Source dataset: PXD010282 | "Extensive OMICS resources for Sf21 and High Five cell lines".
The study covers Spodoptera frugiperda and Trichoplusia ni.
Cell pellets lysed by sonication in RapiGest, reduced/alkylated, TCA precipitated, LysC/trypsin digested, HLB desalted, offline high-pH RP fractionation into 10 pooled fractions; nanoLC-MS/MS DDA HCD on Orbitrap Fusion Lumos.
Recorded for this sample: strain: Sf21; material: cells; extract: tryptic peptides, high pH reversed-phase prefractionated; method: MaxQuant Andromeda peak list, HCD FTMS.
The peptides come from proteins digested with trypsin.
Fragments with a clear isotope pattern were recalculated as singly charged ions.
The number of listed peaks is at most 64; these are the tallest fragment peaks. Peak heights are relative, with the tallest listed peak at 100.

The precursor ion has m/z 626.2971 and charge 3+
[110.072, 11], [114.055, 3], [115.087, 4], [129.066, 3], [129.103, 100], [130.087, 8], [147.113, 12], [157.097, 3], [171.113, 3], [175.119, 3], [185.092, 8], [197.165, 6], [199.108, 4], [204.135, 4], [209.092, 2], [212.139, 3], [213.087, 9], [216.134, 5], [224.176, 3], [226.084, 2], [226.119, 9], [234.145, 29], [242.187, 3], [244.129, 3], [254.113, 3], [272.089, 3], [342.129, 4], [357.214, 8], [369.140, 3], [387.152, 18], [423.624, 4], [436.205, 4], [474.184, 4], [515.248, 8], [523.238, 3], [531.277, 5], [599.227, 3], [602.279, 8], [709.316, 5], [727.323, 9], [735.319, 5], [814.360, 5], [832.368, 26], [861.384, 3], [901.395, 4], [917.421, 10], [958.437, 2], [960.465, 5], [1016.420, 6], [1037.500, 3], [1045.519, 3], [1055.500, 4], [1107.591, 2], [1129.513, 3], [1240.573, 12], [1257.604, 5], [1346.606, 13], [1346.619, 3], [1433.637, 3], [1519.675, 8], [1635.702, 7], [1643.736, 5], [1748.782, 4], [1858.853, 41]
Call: KLN(+0.98)SSPSSDKPDPSSDSK
Est. probability: 99%
Competing matches: -
PTMs: deamidation on N3; Molecular formula: C76H125N21O34; Calculated mass: 1875.8698 Da; Precursor mass error: -0.2 ppm; Cleavages seen: 13 of 17; Residues the ladder does not order: P6-D9, S15-D16
Explained peaks:
129.103  y1-18
234.145  y2
832.368  y8
387.152  int. N(+0.98)SSP
1346.606  y13
147.113  y1
1240.573  b12-17
917.421  b9
357.214  b3
130.087  y1-17
515.248  int. PSSDK
602.279  y6-18
1635.702  y16
960.465  y9
216.134  y2-18
814.360  y8-18
1257.604  b12
1643.736  b16
531.277  b5
735.319  y7
1748.782  y17
474.184  int. PSSDS
436.205  y4
242.187  b2
523.238  y5
224.176  b2-18
1045.519  b10
1433.637  y14
599.227  int. PDPSSD